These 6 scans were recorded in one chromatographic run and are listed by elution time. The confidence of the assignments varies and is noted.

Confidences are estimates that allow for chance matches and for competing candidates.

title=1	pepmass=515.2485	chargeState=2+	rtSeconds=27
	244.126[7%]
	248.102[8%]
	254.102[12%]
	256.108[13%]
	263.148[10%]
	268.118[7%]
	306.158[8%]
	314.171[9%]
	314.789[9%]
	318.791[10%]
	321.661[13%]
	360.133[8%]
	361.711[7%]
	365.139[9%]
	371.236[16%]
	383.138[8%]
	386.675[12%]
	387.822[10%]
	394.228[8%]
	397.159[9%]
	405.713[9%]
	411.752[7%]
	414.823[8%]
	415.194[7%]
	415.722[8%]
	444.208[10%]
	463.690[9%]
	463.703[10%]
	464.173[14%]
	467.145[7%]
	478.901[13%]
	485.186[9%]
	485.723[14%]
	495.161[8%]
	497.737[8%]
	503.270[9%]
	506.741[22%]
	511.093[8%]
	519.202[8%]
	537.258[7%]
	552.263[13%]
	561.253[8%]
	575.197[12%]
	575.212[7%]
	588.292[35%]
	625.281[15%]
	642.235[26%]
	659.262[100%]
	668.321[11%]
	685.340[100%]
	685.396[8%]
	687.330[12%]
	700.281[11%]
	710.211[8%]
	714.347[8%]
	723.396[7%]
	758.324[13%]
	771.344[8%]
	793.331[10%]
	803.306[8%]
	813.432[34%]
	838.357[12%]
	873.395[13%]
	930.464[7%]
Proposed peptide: REEEDVPR (0.50) / something else (0.50)
Peak assignments:
371.236,y3
415.194,b3
506.741,p-NH3 2+
642.235,b5-NH3
659.262,b5
758.324,b6
838.357,b7-NH3
873.395,y7

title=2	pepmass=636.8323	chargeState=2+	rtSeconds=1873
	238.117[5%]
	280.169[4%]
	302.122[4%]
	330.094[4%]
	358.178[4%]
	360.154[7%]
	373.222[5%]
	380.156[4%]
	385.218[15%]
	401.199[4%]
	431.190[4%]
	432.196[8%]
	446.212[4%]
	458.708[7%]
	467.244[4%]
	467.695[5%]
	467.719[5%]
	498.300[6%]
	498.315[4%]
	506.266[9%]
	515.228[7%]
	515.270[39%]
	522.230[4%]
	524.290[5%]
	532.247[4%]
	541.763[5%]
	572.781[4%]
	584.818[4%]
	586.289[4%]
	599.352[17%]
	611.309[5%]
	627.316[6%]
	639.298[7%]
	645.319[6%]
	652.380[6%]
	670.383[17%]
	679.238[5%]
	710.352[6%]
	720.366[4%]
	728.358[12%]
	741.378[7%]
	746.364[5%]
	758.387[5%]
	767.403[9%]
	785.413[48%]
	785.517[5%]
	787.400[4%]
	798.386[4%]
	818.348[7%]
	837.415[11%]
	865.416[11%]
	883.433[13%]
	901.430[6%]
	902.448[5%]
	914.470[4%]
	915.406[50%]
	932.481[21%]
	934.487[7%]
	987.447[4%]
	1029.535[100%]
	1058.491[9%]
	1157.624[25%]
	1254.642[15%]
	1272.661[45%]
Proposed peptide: unknown

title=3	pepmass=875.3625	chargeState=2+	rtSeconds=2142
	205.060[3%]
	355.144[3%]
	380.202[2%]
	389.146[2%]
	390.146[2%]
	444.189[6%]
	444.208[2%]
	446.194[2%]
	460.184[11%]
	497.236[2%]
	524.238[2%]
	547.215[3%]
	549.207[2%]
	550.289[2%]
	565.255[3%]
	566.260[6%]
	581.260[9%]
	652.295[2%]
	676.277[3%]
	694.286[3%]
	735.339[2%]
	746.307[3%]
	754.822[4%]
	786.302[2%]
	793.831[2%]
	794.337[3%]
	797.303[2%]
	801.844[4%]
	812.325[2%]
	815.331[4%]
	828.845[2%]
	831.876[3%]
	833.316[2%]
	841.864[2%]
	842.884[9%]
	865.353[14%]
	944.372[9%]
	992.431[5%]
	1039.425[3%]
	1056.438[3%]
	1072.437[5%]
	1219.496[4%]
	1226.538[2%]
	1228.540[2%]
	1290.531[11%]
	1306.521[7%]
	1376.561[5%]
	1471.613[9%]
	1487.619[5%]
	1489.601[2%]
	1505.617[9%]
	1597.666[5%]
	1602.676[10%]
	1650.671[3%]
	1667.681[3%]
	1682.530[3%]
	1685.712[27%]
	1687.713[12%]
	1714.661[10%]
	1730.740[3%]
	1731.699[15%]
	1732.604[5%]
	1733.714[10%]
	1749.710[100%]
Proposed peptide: no confident match

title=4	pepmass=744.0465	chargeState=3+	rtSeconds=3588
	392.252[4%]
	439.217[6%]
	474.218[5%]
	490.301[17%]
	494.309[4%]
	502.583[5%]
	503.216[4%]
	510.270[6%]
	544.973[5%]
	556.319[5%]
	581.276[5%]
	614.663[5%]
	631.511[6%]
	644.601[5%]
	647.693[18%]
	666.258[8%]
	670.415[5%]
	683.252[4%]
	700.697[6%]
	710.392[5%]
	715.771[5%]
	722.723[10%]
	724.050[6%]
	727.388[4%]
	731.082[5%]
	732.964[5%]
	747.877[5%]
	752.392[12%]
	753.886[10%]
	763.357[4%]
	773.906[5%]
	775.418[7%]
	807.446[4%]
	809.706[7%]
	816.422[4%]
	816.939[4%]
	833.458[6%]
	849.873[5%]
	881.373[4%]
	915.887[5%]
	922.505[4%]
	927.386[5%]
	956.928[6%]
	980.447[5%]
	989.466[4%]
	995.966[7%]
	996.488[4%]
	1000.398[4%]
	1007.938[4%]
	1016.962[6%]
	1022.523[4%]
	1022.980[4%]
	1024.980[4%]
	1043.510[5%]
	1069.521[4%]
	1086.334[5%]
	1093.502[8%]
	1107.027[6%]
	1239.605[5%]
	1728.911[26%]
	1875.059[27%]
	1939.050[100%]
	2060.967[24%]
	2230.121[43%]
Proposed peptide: MC[+57.0215]PLPKPMQKPGM[+15.9949]IDVPFK (0.70) / MC[+57.0215]PLPKPM[+15.9949]QKPGMIDVPFK (0.15)
The peaks do not settle the modification site.
Peak assignments, assuming the first:
490.301,y4
510.270,y9 2+
752.392,y13 2+
807.446,y14-H2O 2+
816.422,y14 2+
1728.911,y15
1875.059,y17-CH4SO
1939.050,y17
2230.121,p

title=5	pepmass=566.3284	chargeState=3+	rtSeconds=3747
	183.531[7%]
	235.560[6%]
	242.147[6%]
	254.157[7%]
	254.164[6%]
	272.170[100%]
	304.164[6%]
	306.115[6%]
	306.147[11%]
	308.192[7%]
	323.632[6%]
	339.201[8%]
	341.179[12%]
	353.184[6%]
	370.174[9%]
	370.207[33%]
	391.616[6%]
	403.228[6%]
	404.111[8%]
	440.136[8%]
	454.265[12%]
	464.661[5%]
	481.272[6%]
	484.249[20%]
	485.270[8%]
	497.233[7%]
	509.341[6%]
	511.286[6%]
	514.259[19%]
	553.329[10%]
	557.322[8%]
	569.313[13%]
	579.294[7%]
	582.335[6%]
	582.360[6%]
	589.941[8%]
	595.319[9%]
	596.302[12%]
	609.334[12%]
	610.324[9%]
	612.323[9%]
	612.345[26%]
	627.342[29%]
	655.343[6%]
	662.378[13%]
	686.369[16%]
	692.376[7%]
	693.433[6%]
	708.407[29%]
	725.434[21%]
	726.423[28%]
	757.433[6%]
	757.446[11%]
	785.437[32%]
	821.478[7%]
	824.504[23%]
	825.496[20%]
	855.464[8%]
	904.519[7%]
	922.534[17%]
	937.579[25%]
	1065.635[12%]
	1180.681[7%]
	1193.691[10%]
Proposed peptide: FVGSIQQLVIKPDPR (0.99)
Elemental formula: C78H129N21O21
Share of listed intensity explained: 43%
Bonds covered: 9 of 14
Peak assignments:
272.170,y2
304.164,b3
341.179,int. KPD
370.174,y3-NH3
370.207,int. IQQ
454.265,int. IKPD
484.249,y4
595.319,y5-NH3
612.345,y5
708.407,y6-NH3
725.434,y6
824.504,y7
855.464,b8-H2O
937.579,y8
1065.635,y9
1193.691,y10

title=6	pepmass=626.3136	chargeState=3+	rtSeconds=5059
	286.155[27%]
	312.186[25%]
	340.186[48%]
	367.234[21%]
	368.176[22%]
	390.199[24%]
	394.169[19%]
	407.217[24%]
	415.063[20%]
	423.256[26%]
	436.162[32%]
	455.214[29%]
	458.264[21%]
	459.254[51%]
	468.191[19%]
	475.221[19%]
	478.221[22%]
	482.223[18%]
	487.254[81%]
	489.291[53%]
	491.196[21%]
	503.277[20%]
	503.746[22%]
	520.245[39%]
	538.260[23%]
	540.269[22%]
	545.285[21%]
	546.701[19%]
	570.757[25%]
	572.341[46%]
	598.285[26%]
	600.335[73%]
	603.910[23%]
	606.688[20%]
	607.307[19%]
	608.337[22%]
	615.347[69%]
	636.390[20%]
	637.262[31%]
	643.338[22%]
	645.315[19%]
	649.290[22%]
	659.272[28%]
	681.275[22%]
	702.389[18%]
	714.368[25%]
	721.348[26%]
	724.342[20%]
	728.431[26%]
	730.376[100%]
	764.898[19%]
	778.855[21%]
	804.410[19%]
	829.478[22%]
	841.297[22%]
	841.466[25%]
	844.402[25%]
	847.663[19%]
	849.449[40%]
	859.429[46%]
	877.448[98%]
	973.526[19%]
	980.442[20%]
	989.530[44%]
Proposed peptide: MTTVPLNDGAAEVKTDSK (0.35) / something else (0.65)
Peak assignments:
643.338,b6
714.368,b14 2+
764.898,b15 2+
877.448,y8

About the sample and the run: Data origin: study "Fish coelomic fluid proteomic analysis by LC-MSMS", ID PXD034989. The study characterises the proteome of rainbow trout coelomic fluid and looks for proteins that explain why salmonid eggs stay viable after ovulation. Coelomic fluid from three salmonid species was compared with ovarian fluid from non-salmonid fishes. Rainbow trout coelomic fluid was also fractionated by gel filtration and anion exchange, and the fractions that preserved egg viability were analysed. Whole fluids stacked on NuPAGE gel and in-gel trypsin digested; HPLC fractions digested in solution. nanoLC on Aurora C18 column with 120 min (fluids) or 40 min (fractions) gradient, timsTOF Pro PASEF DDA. Proteins were subjected to digestion with trypsin. MS used: timsTOF Pro.